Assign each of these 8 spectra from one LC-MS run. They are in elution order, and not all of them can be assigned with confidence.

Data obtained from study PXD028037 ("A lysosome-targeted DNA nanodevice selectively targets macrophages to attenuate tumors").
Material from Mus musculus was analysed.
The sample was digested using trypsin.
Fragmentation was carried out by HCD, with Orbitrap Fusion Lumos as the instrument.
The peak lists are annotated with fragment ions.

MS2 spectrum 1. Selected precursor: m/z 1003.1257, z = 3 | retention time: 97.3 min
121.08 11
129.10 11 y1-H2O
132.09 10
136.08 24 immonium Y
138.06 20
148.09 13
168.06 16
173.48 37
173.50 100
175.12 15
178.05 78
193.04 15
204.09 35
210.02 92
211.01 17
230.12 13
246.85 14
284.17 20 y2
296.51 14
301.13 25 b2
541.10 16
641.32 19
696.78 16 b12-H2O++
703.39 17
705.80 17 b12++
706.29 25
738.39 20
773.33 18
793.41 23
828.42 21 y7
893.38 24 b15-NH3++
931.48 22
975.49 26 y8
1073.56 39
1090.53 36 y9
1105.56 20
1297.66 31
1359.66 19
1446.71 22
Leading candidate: YHSHIENLDEDGYTQLDFSTQDIHK with an M+2 precursor (prob. 0.90)
Backbone bonds with an ion: 6 of 24; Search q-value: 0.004; Source protein: C-type lectin domain family 7 member A (Clec7a, Q6QLQ4)

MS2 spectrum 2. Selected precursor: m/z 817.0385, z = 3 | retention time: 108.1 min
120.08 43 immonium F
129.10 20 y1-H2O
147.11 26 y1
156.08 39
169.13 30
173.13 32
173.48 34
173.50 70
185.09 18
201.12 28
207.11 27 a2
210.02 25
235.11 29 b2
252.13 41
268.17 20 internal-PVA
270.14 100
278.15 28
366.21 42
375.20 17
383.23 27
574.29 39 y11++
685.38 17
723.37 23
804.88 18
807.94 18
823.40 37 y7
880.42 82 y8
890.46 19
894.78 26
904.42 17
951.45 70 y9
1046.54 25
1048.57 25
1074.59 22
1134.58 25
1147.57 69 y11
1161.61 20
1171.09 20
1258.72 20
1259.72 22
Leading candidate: FSLDTSMTMNSSPVAGPESEHPK (prob. 0.90)
Backbone bonds with an ion: 6 of 22; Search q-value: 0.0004; Source protein: E3 ubiquitin-protein ligase CBL (Cbl, P22682)

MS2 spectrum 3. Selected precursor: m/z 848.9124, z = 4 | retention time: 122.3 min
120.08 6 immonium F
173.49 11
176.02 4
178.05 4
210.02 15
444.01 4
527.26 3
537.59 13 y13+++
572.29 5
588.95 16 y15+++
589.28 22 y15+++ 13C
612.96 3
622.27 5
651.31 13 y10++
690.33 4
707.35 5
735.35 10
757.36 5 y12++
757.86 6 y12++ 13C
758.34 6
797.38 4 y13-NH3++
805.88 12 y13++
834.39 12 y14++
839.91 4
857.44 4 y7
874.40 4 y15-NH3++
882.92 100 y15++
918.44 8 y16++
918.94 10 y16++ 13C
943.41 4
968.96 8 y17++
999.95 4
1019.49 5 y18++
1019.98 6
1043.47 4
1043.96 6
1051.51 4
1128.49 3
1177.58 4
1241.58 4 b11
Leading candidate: IGFGPFSEKYDITTAPGPPDQC[+57.0215]RPPQVTC[+57.0215]R with an M+1 precursor (prob. 0.90)
Backbone bonds with an ion: 10 of 29; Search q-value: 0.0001; Source protein: Fibronectin type-III domain-containing protein 3A (Fndc3a, Q8BX90)

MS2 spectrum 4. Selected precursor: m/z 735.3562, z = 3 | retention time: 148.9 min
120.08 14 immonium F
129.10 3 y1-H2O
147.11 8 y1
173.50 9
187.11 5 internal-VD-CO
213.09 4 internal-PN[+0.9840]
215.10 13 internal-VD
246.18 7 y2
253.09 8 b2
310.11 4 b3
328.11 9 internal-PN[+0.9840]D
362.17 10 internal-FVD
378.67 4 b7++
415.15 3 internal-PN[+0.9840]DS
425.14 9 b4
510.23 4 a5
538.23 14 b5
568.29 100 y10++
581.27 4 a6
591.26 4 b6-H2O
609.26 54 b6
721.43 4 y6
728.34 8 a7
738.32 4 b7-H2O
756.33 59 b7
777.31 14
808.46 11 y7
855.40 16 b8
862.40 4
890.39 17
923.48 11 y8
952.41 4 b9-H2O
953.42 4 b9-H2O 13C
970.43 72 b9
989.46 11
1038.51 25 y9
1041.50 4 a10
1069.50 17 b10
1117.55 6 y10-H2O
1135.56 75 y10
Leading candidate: DHGDLAFVDVPN[+0.9840]DSSFQIVK (prob. 0.99)
Backbone bonds with an ion: 15 of 19; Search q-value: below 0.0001; Source protein: Arginase-1 (Arg1, Q61176)

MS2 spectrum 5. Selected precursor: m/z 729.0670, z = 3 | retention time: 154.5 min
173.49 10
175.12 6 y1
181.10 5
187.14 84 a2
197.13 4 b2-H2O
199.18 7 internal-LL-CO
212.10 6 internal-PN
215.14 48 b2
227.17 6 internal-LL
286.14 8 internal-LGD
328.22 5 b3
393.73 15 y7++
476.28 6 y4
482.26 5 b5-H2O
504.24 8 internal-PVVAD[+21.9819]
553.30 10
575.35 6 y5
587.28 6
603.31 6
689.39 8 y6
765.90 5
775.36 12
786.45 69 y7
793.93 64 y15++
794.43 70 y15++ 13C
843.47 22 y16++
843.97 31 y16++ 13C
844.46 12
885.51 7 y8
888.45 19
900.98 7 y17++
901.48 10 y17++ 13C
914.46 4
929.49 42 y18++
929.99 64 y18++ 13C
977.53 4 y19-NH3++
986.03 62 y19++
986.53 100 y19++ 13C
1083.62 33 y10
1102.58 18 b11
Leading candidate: TLLGDVPVVADPTVPNVTVTR, carrying a sodium ion in place of a proton (+21.982 Da) at an undetermined site (prob. 0.90)
Source protein: Rho GDP-dissociation inhibitor 2 (Arhgdib, Q61599)

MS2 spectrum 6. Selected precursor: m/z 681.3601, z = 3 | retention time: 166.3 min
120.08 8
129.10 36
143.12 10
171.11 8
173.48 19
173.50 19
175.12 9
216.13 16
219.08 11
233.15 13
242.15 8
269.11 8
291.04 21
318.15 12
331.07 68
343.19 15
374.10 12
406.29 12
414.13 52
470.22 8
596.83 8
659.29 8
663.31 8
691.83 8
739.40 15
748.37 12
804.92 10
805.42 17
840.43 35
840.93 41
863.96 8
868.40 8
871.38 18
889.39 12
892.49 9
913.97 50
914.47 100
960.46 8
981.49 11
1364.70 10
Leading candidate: no confident match

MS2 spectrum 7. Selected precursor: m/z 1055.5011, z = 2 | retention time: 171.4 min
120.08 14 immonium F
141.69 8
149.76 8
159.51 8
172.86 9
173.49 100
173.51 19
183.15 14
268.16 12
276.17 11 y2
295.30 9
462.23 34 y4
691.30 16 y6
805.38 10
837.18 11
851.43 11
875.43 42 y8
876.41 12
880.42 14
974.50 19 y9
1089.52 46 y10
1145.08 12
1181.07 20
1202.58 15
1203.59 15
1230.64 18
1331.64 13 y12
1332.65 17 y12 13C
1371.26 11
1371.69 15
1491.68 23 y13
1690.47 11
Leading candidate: GFFGPIC[+57.0215]EIDVALNDGETR (prob. 0.99)
Backbone bonds with an ion: 8 of 18; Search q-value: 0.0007; Source protein: Vacuolar protein sorting-associated protein 26A (Vps26a, P40336)

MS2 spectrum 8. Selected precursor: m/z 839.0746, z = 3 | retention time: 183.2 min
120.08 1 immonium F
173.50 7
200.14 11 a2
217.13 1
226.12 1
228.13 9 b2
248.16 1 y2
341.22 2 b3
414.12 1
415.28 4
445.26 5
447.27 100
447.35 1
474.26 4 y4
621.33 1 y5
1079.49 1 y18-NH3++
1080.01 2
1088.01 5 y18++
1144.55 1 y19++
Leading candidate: NIIPFDQMTIDDLNEIFPETK + a sodium ion in place of a proton (+21.982 Da) (site open) (prob. 0.40)